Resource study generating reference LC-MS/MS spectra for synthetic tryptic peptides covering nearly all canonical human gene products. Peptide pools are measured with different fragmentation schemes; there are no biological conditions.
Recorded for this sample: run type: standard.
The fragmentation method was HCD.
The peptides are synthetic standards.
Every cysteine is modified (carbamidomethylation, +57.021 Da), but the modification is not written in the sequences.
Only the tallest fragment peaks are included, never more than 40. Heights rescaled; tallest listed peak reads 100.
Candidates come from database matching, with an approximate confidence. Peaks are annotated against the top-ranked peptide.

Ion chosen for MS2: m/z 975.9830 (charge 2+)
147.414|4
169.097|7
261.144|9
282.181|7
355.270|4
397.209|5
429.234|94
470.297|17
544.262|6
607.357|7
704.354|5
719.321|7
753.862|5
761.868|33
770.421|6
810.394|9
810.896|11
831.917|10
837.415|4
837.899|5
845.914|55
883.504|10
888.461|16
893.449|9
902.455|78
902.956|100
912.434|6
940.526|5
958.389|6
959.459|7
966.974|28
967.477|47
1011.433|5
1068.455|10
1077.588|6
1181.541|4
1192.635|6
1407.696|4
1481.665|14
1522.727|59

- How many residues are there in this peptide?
  17 amino acid residues.

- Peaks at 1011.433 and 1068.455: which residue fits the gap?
  The gap is 57.022, which matches glycine (G), residue mass 57.021.

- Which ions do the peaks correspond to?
  169.097 PA internal, 261.144 y2, 282.181 PAL internal, 355.270 b3, 397.209 DPAL internal, 429.234 y4, 470.297 b4, 544.262 y5, 607.357 b5, 704.354 b12^2+, 761.868 b13^2+, 770.421 b6, 810.394 b14^2+, 810.896 b14^2+ 13C, 845.914 b15^2+, 883.504 b7, 893.449 b16-H2O^2+, 902.455 b16^2+, 902.956 b16^2+ 13C, 940.526 b8, 966.974 precursor-H2O^2+, 967.477 precursor-NH3^2+, 1011.433 y9, 1068.455 y10, 1077.588 b9, 1181.541 y11, 1407.696 b12, 1481.665 y13, 1522.727 b13

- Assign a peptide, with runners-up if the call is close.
  1) KLIDHYLGHNSEDPALE | 0.99

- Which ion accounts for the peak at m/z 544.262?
  Peak m/z 544.262 -> y5: the last 5 residues (DPALE), charge 1+.